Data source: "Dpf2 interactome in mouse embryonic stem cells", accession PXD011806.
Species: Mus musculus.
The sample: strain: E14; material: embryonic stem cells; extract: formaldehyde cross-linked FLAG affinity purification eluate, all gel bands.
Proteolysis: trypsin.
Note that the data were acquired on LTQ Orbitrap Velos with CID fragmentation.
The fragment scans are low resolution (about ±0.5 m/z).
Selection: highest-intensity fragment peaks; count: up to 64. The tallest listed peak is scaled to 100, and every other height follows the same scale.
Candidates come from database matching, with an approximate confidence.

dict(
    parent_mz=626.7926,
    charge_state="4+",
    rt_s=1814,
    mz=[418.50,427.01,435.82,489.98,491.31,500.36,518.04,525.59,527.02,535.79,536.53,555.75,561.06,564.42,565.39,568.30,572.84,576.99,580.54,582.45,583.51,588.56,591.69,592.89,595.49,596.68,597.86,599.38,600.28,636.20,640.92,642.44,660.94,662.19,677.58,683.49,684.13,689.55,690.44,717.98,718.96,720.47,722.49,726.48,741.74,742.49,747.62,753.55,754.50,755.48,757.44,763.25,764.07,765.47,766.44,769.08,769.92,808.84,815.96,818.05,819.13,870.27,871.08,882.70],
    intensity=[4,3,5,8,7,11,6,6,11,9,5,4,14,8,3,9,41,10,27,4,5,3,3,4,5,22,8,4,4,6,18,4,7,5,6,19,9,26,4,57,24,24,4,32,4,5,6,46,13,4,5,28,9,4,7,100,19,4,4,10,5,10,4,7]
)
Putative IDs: {"AEQQQREEAGGEAAAAAAERGEM[Oxidation]K": "confident"}
Calculated mass: 2503.1357 Da; Precursor error: +2.2 ppm; Share of listed intensity explained: 47%; Cleavages seen: 10 of 23; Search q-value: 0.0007; Organism: Mus musculus; Observed mass: 2503.141 Da
Interpreted peaks: 765.47 -> y6 | 561.06 -> y11 2+ | 596.68 -> y12 2+ | 689.55 -> y14 2+ | 717.98 -> y15 2+ | 753.55 -> y16 2+ | 818.05 -> y17 2+ | 640.92 -> y19 3+ | 726.48 -> y21 3+ | 769.08 -> y22 3+ | 500.36 -> b8 2+ | 535.79 -> b9 2+ | 564.42 -> b10 2+ | 568.30 -> b5-NH3 | 870.27 -> b7 or b18 2+